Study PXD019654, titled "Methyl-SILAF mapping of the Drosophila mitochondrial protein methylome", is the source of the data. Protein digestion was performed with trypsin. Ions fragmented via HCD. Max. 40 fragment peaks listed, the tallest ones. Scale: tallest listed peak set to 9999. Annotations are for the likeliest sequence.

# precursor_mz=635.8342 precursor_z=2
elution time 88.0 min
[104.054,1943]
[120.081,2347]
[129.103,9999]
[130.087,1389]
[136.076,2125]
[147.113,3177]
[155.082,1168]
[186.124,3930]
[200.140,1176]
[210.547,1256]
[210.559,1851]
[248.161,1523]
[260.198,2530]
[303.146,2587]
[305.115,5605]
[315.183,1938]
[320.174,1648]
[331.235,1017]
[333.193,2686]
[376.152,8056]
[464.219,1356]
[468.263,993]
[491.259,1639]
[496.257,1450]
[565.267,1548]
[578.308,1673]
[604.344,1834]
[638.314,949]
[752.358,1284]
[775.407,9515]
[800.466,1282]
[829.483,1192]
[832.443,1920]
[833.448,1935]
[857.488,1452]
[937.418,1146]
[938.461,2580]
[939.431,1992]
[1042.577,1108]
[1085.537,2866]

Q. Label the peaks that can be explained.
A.
- 104.054: immonium M
- 120.081: immonium F
- 129.103: y1-H2O
- 130.087: y1-NH3
- 136.076: immonium Y
- 147.113: y1
- 186.124: b2
- 315.183: b3-H2O
- 333.193: b3
- 464.219: y4
- 468.263: a4
- 496.257: b4
- 565.267: y5
- 775.407: y7
- 938.461: y8
- 1085.537: y9

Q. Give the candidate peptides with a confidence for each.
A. GKFYPLTGMEK [0.99]

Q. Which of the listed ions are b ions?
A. b2, b3 and b4.

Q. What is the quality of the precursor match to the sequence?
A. Against the calculated m/z of 635.8286, the error is +8.7 ppm.

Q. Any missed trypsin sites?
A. Cleavage did not occur after K2; the total is 1.